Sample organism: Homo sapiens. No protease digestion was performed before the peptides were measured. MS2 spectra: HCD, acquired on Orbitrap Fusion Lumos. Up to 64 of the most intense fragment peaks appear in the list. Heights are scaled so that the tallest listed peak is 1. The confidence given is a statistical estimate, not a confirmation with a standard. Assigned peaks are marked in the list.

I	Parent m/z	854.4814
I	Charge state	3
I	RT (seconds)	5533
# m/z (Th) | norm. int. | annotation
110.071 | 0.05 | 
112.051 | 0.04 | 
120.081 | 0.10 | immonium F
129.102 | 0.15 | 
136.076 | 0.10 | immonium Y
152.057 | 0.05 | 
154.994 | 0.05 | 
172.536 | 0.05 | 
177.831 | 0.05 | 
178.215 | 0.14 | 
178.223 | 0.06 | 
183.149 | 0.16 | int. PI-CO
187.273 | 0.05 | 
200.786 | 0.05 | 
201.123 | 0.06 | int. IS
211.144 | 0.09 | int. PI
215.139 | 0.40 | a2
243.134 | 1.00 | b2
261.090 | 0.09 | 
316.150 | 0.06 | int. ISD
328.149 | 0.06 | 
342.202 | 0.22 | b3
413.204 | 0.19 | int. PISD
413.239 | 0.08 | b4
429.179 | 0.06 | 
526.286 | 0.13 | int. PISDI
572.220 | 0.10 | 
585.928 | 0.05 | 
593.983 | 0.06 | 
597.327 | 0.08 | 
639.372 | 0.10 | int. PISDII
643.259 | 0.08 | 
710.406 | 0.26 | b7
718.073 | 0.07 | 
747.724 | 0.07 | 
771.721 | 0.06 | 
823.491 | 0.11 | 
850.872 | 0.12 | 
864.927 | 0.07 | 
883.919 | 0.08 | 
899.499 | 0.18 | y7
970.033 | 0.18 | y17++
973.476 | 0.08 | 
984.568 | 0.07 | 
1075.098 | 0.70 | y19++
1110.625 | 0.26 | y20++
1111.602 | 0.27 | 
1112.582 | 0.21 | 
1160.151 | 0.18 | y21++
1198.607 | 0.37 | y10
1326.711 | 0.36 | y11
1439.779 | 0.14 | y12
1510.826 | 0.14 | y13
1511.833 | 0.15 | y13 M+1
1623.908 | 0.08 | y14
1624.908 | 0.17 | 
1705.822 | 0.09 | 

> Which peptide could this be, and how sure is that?
- LEVAPISDIIAIKSPDTFVRTIY | 0.99

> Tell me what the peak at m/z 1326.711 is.
m/z 1326.711 is y11: the last 11 residues (KSPDTFVRTIY), charge 1+.

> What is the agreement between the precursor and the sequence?
A theoretical m/z of 854.4790 puts the error at +2.8 ppm.

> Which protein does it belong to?
Electron transfer flavoprotein subunit alpha, mitochondrial (ETFA, P13804), residues 127 to 149.